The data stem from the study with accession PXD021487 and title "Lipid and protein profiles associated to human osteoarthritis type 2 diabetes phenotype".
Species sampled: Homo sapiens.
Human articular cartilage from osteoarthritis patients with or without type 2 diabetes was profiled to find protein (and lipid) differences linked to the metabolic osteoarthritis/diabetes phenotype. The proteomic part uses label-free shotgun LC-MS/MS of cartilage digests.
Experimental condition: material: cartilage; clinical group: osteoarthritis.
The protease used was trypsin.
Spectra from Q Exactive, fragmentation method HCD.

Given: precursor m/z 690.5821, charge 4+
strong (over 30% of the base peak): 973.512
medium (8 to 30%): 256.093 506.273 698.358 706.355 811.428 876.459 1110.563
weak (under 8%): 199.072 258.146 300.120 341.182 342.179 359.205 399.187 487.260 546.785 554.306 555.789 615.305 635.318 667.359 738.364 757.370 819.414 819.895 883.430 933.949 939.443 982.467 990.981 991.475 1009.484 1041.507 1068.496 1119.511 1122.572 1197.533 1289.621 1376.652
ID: GSESGIFTNTKESSSHHPGIAEFPSR, fairly confident, 90%
Mods: none | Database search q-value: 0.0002 | From protein: Fibrinogen alpha chain (FGA, P02671) | Location: 548-573 | Measured neutral mass: 2758.299 Da | Order not fixed by the main ion series: G1-F7, K11-H16, G19-I20, P24-R26
Ions assigned:
y9: 973.51
y4: 506.27
y8: 876.46
y6: 706.36
b3-H2O: 256.09
y10: 1110.56
y19²⁺: 1041.51
y5: 635.32
y3: 359.21
y10-H2O²⁺: 546.79
y17²⁺: 933.95
y9²⁺: 487.26
y18²⁺+i: 991.48
y3-NH3: 342.18
int KE: 258.15
y16²⁺: 883.43
y10²⁺: 555.79
y18-NH3²⁺: 982.47
y18²⁺: 990.98